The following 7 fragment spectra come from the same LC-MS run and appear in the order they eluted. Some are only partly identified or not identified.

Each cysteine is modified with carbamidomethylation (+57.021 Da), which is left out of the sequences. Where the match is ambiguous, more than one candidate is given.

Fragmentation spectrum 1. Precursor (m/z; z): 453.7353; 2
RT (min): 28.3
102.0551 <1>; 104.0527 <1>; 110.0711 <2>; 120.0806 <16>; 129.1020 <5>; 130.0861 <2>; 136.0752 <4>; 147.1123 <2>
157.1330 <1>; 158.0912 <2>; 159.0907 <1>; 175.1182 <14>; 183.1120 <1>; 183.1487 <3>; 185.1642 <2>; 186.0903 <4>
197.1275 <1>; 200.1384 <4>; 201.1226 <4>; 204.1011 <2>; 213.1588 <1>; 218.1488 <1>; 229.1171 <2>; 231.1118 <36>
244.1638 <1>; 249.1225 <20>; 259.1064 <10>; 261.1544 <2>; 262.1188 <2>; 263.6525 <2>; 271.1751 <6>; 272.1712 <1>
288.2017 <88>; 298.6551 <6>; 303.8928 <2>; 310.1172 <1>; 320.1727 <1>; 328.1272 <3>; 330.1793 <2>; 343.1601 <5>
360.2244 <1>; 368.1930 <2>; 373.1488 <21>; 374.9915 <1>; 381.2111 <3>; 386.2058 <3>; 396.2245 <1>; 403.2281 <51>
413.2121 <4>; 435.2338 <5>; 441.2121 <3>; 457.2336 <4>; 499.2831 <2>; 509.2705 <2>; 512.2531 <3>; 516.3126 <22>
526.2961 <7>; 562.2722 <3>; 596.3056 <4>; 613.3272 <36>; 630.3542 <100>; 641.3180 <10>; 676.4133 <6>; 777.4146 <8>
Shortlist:
#1 EFNIDLR	0.99
Backbone bonds with an ion: 6 of 6
Peak labels:
  175.1182 y1
  288.2017 y2
  403.2281 y3
  516.3126 y4
  630.3542 y5
  777.4146 y6
  158.0912 y1-NH3
  271.1751 y2-NH3
  386.2058 y3-NH3
  499.2831 y4-NH3
  613.3272 y5-NH3
  259.1064 b2-H2O
  373.1488 b3-H2O
  102.0551 a1
  249.1225 a2
  201.1226 internal ID-CO
  229.1171 internal ID
  262.1188 internal FN
  343.1601 internal NID
  120.0806 imm. F

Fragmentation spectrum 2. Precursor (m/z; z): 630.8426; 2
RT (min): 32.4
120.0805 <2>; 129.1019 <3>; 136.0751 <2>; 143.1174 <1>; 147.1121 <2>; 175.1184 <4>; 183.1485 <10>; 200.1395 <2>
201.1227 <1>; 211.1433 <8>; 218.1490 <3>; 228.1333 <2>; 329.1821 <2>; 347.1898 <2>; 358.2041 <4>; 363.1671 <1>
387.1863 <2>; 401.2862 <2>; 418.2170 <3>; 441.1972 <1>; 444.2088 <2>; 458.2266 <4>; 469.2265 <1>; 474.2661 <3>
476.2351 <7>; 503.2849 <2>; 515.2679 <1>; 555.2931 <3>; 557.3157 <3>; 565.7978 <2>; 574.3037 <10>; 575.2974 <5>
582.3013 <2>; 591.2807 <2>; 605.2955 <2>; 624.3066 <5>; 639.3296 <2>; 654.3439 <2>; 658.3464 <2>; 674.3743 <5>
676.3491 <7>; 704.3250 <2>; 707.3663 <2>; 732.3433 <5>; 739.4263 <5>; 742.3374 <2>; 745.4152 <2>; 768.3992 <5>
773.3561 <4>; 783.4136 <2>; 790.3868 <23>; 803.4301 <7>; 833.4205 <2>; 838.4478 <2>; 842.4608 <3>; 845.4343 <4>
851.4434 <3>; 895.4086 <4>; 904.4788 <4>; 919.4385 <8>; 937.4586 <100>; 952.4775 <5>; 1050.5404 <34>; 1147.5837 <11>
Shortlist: not identified

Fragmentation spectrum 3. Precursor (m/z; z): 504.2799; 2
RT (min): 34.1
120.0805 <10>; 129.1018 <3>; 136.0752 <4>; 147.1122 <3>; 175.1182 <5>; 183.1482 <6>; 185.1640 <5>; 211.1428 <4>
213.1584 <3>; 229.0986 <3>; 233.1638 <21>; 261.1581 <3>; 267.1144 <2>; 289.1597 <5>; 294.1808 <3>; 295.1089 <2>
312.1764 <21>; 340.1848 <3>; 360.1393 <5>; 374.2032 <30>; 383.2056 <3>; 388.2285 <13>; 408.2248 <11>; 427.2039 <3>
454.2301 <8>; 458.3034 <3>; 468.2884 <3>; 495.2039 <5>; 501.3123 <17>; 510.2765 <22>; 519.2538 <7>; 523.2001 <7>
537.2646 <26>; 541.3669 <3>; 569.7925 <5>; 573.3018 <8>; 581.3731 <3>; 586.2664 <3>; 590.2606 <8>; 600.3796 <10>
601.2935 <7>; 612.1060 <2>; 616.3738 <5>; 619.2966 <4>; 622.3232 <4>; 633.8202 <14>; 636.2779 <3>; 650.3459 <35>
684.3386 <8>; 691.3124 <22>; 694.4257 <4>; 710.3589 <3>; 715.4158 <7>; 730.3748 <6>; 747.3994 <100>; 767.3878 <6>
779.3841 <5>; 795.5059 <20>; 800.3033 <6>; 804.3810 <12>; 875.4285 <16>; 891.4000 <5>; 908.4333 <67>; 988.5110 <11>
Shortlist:
#1 FIPLENFK	0.95
Backbone bonds with an ion: 6 of 7
Peak labels:
  147.1122 y1
  294.1808 y2
  408.2248 y3
  537.2646 y4
  650.3459 y5
  747.3994 y6
  374.2032 y6(2+)
  261.1581 b2
  129.1018 y1-H2O
  519.2538 y4-H2O
  730.3748 y6-NH3
  233.1638 a2
  340.1848 internal PLE
  454.2301 internal PLEN
  601.2935 internal PLENF
  120.0805 imm. F

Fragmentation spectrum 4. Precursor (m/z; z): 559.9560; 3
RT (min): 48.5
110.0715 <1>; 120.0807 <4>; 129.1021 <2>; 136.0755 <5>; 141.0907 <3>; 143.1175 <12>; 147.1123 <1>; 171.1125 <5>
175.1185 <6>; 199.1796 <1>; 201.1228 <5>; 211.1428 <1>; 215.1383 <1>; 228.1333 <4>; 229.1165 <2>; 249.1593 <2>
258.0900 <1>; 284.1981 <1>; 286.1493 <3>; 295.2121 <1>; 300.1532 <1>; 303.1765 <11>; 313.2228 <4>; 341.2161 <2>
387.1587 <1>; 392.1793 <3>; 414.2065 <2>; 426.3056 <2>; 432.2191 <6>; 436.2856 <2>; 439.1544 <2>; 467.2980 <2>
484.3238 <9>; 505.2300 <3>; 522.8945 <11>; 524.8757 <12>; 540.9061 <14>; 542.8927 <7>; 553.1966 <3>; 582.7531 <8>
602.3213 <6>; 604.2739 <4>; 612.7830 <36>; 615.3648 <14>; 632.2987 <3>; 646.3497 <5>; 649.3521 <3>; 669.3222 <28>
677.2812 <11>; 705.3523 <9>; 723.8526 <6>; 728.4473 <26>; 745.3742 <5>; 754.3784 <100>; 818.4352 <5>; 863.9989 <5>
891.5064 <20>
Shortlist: none found

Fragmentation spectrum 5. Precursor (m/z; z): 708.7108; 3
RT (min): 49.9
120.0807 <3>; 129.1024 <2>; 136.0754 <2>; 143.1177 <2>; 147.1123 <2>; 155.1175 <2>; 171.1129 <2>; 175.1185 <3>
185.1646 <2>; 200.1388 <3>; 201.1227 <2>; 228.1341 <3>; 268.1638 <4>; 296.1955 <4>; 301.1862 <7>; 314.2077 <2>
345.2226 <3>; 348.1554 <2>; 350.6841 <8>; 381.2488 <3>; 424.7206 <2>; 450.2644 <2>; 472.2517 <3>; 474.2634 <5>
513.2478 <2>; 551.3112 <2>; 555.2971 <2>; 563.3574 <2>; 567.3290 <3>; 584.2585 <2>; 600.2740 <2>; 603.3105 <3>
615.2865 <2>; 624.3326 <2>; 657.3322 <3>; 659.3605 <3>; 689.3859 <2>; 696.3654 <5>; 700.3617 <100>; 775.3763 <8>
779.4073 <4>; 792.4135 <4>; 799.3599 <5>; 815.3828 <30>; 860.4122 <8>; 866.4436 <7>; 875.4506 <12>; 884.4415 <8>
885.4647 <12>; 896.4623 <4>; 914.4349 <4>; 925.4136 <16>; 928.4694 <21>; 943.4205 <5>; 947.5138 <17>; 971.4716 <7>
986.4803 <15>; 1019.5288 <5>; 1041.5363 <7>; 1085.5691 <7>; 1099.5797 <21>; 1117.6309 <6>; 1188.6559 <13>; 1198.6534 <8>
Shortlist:
#1 GSPLSVASNIVKSEGFGALYK	0.90
Backbone bonds with an ion: 8 of 20
Peak labels:
  147.1123 y1
  551.3112 y5
  884.4415 y8
  971.4716 y9
  1099.5797 y10
  1198.6534 y11
  792.4135 y15(2+)
  885.4647 y17(2+)
  129.1024 y1-H2O
  866.4436 y8-H2O
  120.0807 imm. F
  136.0754 imm. Y

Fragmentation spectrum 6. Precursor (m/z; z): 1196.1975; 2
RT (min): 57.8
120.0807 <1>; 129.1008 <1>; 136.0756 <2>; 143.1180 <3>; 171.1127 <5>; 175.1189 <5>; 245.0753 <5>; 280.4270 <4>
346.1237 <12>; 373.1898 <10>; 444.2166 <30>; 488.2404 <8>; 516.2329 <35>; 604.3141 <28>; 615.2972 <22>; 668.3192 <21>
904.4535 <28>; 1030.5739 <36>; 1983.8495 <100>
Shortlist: not identified

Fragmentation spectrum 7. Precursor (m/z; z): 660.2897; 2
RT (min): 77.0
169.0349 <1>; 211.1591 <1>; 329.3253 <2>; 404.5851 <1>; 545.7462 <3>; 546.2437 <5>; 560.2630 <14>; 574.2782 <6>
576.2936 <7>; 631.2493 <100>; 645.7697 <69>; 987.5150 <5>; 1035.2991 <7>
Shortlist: no reliable match

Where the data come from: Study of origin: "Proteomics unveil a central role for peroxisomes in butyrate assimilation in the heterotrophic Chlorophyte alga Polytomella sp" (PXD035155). Sample origin: Polytomella sp. SAG 198.80. Recorded for this sample: strain: SAG 198.80; material: cells; medium: HBP medium with butyrate (1 gC/L); time: exponential growth phase. The proteins were cleaved with trypsin. Note that the instrument was Q Exactive HF.